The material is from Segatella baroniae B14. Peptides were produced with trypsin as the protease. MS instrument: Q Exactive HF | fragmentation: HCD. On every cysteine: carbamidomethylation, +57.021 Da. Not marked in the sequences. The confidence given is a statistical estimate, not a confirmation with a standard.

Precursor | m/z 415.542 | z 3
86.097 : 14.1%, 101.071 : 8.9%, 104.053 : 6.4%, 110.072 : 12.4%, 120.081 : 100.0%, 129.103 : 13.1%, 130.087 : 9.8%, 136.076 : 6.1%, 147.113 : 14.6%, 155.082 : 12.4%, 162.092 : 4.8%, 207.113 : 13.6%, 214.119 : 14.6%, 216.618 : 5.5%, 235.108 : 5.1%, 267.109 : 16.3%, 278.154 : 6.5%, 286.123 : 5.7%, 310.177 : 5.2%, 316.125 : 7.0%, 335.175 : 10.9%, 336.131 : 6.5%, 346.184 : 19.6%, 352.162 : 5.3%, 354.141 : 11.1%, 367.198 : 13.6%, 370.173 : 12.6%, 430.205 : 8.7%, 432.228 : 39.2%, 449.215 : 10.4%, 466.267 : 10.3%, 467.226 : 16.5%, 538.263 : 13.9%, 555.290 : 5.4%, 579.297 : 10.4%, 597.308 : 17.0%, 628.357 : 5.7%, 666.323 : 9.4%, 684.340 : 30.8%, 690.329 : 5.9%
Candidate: HESIAQFPGMK, 99%
Calculated monoisotopic mass: 1243.6019 Da
Intensity explained: 66%
Bond coverage: 9 of 10
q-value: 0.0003
Protein match: Aminotransferase (PBR_1101, D8E011)
Position in protein: 216-226
Neutral mass: 1243.604 Da
Order not shown by the fragments: H1-E2
Ion assignments:
86.10 → imm L/I
101.07 → imm Q
104.05 → imm M
110.07 → imm H
120.08 → imm F
129.10 → y1-H2O
130.09 → y1-NH3
147.11 → y1
155.08 → internal-PG
216.62 → y4++
267.11 → b2
278.15 → y2
286.12 → internal-PGM
335.18 → y3
336.13 → b3-H2O
354.14 → b3
432.23 → y4
449.22 → b4-H2O
467.23 → b4
538.26 → b5
579.30 → y5
666.32 → b6
690.33 → y6-NH3
Another precursor seems to contribute: FSMVGYK, 2+, precursor 416.21. Ions: b2 235.11, y2 310.18, y3 367.20, y4 466.27, y5 597.31, y6 684.34